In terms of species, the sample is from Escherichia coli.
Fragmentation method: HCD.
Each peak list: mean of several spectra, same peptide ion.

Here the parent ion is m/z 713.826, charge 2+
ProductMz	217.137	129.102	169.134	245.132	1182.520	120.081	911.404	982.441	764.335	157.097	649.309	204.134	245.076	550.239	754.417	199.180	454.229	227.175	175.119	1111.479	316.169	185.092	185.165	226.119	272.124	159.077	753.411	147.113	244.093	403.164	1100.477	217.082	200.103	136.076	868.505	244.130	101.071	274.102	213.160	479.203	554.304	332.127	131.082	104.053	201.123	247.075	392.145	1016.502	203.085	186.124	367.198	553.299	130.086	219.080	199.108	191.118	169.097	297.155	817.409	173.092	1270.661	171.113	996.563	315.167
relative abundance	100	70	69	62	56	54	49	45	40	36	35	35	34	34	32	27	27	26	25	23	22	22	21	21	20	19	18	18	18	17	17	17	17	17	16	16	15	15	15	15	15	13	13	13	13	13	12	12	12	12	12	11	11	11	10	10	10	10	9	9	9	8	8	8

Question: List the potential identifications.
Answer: IMAEAFDVAC(cam)SGR
Match confidence: almost certain

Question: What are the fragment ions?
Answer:
- y1, 175.119
- y4, 479.203
- y5, 550.239
- y6, 649.309
- y7, 764.335
- y8, 911.404
- y9, 982.441
- y10, 1111.479
- y11, 1182.520
- b2, 245.132
- b3, 316.169
- a2, 217.137
- int AEA, 272.124
- int MAE, 332.127
- int MAEA, 403.164
- M immonium, 104.053
- F immonium, 120.081

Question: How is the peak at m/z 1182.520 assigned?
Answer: The signal at m/z 1182.520 is annotated y11: the last 11 residues (AEAFDVACSGR), charge 1+.

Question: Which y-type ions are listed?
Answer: y1, y4, y5, y6, y7, y8, y9, y10 and y11.